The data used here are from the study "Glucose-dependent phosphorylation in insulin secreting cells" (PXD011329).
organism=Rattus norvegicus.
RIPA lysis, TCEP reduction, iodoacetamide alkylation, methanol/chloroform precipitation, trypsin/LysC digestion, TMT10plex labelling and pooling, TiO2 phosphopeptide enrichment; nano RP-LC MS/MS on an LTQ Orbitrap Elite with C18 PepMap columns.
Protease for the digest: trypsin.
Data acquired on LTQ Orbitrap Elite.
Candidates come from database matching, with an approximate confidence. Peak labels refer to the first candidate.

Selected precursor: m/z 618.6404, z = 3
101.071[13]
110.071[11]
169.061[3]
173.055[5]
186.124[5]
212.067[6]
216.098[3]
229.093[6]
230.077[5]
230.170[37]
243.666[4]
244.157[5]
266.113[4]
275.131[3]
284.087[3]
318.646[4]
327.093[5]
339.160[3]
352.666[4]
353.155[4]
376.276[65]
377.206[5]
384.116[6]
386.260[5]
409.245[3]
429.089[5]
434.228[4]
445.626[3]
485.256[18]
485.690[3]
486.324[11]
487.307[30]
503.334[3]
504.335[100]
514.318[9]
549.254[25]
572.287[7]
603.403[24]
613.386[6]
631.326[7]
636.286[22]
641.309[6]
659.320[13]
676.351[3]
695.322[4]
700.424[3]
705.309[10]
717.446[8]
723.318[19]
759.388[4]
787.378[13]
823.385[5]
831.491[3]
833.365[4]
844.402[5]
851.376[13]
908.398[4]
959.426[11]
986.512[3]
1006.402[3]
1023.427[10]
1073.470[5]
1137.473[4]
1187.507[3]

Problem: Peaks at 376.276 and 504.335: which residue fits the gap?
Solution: The two peaks differ by 128.059; this matches glutamine (Q), residue mass 128.059.

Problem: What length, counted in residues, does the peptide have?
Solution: Peptide length = 13 residues.

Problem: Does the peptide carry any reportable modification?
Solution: The answer is yes: a TMT 6/10/11-plex tag on the N-terminus, oxidation on M1 and a TMT 6/10/11-plex tag on K13.

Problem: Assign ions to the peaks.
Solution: 376.276 is y1+ | 504.335 is y2+ | 603.403 is y3+ | 717.446 is y4+ | 831.491 is y5+ | 377.206 is b1+ | 434.228 is b2+ | 549.254 is b3+ | 636.286 is b4+ | 723.318 is b5+ | 851.376 is b6+ | 908.398 is b7+ | 1023.427 is b8+ | 1137.473 is b9+ | 486.324 is y2-H2O+ | 487.307 is y2-NH3+ | 244.157 is y2-NH3++ | 700.424 is y4-NH3+ | 986.512 is y7-NH3+ | 485.256 is b3-CH4SO+ | 572.287 is b4-CH4SO+ | 659.320 is b5-CH4SO+ | 705.309 is b5-H2O+ | 787.378 is b6-CH4SO+ | 833.365 is b6-H2O+ | 844.402 is b7-CH4SO+ | 959.426 is b8-CH4SO+ | 1006.402 is b8-NH3+ | 1073.470 is b9-CH4SO+ | 1187.507 is b10-CH4SO+ | 695.322 is a5+ | 823.385 is a6+ | 173.055 is int GD | 216.098 is int SQ | 229.093 is int NN | 230.077 is int DN | 101.071 is imm Q | 230.170 is cleaved tag

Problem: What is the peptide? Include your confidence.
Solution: (tmt)-M(ox)GDSSQGDNNVQK(tmt)
Estimated confidence: near certain

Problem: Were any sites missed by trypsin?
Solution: No, none.

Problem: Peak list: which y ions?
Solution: y1, y2, y3, y4 and y5.